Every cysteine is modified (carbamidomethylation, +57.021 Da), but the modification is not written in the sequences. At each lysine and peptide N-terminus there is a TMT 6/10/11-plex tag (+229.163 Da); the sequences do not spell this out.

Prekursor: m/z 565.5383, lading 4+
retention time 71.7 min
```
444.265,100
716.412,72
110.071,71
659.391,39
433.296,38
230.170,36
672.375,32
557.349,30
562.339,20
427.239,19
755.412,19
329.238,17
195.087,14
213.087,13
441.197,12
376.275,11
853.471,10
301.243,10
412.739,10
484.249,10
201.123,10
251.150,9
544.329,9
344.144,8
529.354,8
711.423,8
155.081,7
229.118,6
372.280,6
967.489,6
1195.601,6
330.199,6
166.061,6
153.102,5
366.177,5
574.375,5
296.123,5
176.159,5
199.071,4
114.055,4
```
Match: VDIDT(ph)PDIDIHGPEGK (confident, 99%)
PTMs: phosphorylation on T5 | Precursor error: +0.2 ppm | Matched intensity: 90% | Backbone bonds with an ion: 10 of 15 | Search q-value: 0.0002 | Source protein: Neuroblast differentiation-associated protein AHNAK (AHNAK, Q09666) | Position in protein: 4096-4111 | Protein's organism: Homo sapiens
Annotation: 444.265 (b2), 716.412 (y5), 110.071 (immonium H), 659.391 (y4), 433.296 (y2), 230.170 (cleaved tag), 672.375 (b4), 557.349 (b3), 562.339 (y3), 427.239 (y6++), 755.412 (b5-H3PO4), 329.238 (b1), 195.087 (int(HG)), 213.087 (int(PD)), 441.197 (int(PDID)), 376.275 (y1), 853.471 (y6), 301.243 (a1), 201.123 (int(DI-CO)), 251.150 (int(IH)), 544.329 (y3-H2O), 344.144 (int(DID)), 529.354 (a3), 155.081 (int(GP)), 229.118 (int(DI)), 967.489 (b7-H3PO4), 1195.601 (b9-H3PO4), 330.199 (y4++), 366.177 (int(DIH))

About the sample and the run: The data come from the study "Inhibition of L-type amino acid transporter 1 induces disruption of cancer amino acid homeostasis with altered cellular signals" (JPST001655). The sample under study is from Homo sapiens. Phosphoproteomics of three human biliary tract cancer cell lines treated briefly with the LAT1 inhibitor JPH203 versus untreated controls. Cells were treated for 15 or 30 minutes to find immediate phosphorylation signaling changes. The sample: material: biliary tract cancer cells; strain: KKU-213; time: 30 min; extract: Fe(III)-IMAC phosphopeptide enrichment. Enzymatic digestion was performed using trypsin. The instrument used was Q Exactive.